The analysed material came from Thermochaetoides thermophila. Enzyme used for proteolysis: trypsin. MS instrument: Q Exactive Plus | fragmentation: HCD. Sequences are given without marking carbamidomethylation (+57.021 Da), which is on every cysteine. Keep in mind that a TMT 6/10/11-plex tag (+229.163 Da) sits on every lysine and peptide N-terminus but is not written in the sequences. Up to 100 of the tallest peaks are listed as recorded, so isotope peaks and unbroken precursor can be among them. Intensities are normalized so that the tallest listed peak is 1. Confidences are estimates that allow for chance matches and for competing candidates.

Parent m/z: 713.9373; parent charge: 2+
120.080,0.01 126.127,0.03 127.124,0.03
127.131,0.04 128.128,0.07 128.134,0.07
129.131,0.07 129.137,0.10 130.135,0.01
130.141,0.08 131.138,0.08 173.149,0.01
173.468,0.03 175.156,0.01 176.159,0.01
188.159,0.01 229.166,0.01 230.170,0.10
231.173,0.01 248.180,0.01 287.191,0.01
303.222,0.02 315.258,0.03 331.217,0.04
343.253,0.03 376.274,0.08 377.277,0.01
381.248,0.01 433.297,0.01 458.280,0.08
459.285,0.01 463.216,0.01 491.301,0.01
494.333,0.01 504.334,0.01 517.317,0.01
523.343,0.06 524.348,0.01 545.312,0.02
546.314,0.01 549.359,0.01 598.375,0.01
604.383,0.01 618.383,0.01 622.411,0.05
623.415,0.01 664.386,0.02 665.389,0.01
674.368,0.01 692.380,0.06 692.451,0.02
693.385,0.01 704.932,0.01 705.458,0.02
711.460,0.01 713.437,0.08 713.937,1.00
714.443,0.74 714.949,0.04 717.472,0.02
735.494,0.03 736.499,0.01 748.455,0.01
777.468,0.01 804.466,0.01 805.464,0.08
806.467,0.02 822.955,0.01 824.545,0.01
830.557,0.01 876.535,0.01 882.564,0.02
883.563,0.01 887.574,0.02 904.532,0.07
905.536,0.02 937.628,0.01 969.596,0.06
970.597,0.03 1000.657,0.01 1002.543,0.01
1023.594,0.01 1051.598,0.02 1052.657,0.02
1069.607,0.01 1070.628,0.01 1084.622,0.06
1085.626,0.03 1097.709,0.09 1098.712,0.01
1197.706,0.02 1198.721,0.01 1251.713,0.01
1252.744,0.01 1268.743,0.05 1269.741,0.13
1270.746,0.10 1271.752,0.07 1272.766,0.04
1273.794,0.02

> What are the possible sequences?
IDSFIVFK
ID confidence: 99%
Next best: none found

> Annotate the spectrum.
713.937 precursor++
714.443 precursor++ M+1
129.137 reporter ion
230.170 tag ion
131.138 reporter ion
458.280 b2
376.274 y1
805.464 b5
130.141 reporter ion
128.134 reporter ion
904.532 b6
129.131 reporter ion
128.128 reporter ion
969.596 y6
523.343 y2
1084.622 y7
692.380 b4
622.411 y3
714.949 precursor++ M+2
127.131 reporter ion
127.124 reporter ion
735.494 y4
1085.626 y7 M+1
343.253 b1
970.597 y6 M+1
315.258 a1
126.127 reporter ion
545.312 b3
806.467 b5 M+1
1051.598 b7
905.536 b6 M+1
882.564 y5
664.386 a4
777.468 a5
693.385 b4 M+1
623.415 y3 M+1
736.499 y4 M+1
704.932 precursor-H2O++
524.348 y2 M+1
459.285 b2 M+1
883.563 y5 M+1
876.535 a6
377.277 y1 M+1
546.314 b3 M+1
674.368 b4-H2O
517.317 a3
130.135 reporter ion
665.389 a4 M+1
463.216 DSFI internal
120.080 imm F
231.173 tag ion M+1
Probably co-isolated: TPLGLLLDK, 2+, precursor 714.46. Ions: y2 491.301, b4 598.375, y3 604.383, b5 711.460, y4 717.472, b6 824.545, y5 830.557, y6 887.574, b7 937.628, y7 1000.657, b8 1052.657, y8 1097.709